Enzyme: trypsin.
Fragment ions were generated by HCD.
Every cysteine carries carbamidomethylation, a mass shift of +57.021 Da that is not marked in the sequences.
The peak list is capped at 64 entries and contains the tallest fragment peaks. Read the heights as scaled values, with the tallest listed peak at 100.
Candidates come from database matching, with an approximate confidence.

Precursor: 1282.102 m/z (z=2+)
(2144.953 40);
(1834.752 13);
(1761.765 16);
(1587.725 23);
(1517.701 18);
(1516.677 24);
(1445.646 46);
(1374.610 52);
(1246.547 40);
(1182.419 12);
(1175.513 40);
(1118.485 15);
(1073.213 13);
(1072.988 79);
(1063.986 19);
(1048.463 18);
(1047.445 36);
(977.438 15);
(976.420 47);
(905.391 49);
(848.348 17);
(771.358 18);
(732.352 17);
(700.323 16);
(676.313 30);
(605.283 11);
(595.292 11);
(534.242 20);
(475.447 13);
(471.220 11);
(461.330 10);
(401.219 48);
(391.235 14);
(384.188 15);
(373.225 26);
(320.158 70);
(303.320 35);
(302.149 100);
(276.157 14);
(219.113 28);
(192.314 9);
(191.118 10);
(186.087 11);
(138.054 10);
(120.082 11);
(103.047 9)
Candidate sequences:
1) FATVPTGGASSAAAGAAGAAAGGDAAEEEK	99%
Share of listed intensity explained: 77%
Neutral mass: 2562.189 Da
Order taken from the database: F1-A2, P5-A9, G15-A16, G23-D24, E29-K30
Peak labels: 120.082 [imm(F)] | 186.087 [int(GGA)] | 191.118 [a2] | 219.113 [b2] | 276.157 [y2] | 302.149 [b3-H2O] | 320.158 [b3] | 384.188 [int(PTGGA)] | 401.219 [b4-H2O] | 471.220 [int(PTGGAS)] | 534.242 [y4] | 605.283 [y5] | 676.313 [y6] | 848.348 [y8] | 905.391 [y9] | 976.420 [y10] | 1047.445 [y11] | 1063.986 [y26-H2O^2] | 1072.988 [y26^2] | 1118.485 [y12] | 1175.513 [y13] | 1246.547 [y14] | 1374.610 [y16] | 1445.646 [y17] | 1516.677 [y18] | 1587.725 [y19] | 1761.765 [y21] | 2144.953 [y26]